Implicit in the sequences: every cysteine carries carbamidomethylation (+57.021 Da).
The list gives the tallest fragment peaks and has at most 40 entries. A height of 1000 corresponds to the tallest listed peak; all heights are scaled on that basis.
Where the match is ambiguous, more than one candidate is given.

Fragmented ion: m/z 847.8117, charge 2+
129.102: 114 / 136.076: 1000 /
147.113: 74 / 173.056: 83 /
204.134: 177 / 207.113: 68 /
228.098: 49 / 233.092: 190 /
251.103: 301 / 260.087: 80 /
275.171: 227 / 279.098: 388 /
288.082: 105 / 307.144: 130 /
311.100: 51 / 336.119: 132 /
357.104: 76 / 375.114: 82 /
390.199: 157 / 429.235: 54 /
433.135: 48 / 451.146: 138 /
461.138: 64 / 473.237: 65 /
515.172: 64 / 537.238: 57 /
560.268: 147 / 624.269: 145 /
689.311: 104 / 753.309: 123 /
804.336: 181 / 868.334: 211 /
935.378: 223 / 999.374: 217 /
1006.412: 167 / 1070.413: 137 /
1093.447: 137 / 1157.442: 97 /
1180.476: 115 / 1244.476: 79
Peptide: YDGDSSAMDESM(+15.99)DAGK, 0.99
Calculated mass: 1693.6083 Da
Backbone bonds with an ion: 14 of 15
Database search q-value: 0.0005
Measured neutral mass: 1693.609 Da
Peak labels:
  129.102 y1-H2O
  136.076 immonium Y
  147.113 y1
  173.056 internal DG
  204.134 y2
  251.103 a2
  260.087 internal GDS
  275.171 y3
  279.098 b2
  288.082 internal DGD
  336.119 b3
  375.114 internal DGDS
  390.199 y4
  433.135 b4-H2O
  451.146 b4
  473.237 y5-CH4SO
  537.238 y5
  560.268 y6-CH4SO
  624.269 y6
  689.311 y7-CH4SO
  753.309 y7
  804.336 y8-CH4SO
  868.334 y8
  935.378 y9-CH4SO
  999.374 y9
  1006.412 y10-CH4SO
  1070.413 y10
  1093.447 y11-CH4SO
  1157.442 y11
  1180.476 y12-CH4SO
  1244.476 y12

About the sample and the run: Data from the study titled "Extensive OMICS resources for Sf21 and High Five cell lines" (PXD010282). Organisms in this study: Spodoptera frugiperda and Trichoplusia ni. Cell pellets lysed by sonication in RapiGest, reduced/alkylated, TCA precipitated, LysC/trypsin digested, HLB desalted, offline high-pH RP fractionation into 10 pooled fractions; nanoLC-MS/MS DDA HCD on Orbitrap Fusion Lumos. The sample: strain: Sf21; material: cells; extract: tryptic peptides, high pH reversed-phase prefractionated; method: MaxQuant Andromeda peak list, HCD FTMS. Proteolytic enzyme: trypsin. The software merged each recognised isotope cluster into one peak at charge 1.